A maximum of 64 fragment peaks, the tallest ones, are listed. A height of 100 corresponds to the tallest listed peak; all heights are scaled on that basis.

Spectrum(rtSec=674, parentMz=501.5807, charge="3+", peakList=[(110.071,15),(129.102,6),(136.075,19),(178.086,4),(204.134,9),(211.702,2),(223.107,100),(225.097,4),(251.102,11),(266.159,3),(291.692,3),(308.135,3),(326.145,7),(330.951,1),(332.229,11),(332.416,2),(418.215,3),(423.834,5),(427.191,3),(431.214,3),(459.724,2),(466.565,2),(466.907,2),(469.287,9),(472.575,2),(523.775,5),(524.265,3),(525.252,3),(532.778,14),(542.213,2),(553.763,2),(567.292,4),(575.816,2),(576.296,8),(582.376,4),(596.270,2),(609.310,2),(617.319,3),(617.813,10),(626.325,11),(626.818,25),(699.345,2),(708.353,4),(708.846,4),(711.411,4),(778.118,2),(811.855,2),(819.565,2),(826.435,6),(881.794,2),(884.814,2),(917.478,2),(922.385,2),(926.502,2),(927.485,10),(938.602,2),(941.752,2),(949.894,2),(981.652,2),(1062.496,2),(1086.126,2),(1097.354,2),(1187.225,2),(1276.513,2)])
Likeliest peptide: SYTSHTN(deam)EIHKGK, probability 0.99
Modified residues: deamidation on N7
Precursor mass error: +2.8 ppm
Explained intensity: 78%
Matched peaks:
imm H: 110.071
y1-H2O: 129.102
imm Y: 136.075
y2: 204.134
a2: 223.107
internal SH: 225.097
b2: 251.102
internal HK: 266.159
y5^2+: 291.692
internal TSH-H2O: 308.135
internal TSH: 326.145
y3: 332.229
y11^3+: 418.215
internal TSHT: 427.191
y4: 469.287
y9-H2O^2+: 523.775
y9-NH3^2+: 524.265
y9^2+: 532.778
y10-H2O^2+: 567.292
y10^2+: 576.296
y5: 582.376
y11-H2O^2+: 617.813
y11^2+: 626.818
y12-H2O^2+: 699.345
y12^2+: 708.353
y6: 711.411
y7: 826.435
y8: 927.485

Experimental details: The specimen is from Homo sapiens. The peptides result from digestion with trypsin. Fragmentation: HCD.